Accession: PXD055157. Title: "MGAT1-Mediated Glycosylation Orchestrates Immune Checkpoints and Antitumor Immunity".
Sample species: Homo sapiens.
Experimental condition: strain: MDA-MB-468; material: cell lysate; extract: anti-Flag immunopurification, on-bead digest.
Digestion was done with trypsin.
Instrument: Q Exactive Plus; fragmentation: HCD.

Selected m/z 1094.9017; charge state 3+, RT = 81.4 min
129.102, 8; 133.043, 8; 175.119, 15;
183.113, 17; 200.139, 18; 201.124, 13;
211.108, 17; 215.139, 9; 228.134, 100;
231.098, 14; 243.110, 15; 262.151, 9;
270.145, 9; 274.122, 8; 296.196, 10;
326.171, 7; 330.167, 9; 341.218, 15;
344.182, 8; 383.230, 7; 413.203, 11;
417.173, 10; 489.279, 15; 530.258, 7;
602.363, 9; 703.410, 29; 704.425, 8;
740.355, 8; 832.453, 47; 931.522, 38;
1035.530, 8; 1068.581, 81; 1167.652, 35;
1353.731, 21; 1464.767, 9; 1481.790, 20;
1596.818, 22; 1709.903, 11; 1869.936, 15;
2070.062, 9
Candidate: LNLSSNQITELSLC(+57.02)IDQWVHVETLNLSR
Certainty: 99%
PTMs: carbamidomethylation on C14
Chemical formula: C142H232N40O47S
Calculated monoisotopic mass: 3281.6714 Da
Precursor error: +3.6 ppm
Cleavages seen: 17 of 27
Order not fixed by the main ion series: L1-N2, S4-L11, S12-L13, N25-L26
Explained peaks: immonium C(cam) 133.043; y1 175.119; internal LS-H2O 183.113; a2 200.139; internal LS 201.124; b2-NH3 211.108; internal IT 215.139; b2 228.134; internal TE 231.098; internal NQ 243.110; y2 262.151; internal LC(+57.02) 274.122; internal ITE-H2O 326.171; internal ELS 330.167; b3 341.218; internal ITE 344.182; internal SSNQ 417.173; y4 489.279; y5 602.363; y6 703.410; b7-NH3 740.355; y7 832.453; y8 931.522; y17++ 1035.530; y9 1068.581; y10 1167.652; y11 1353.731; y12-NH3 1464.767; y12 1481.790; y13 1596.818; y14 1709.903; y15 1869.936; y17 2070.062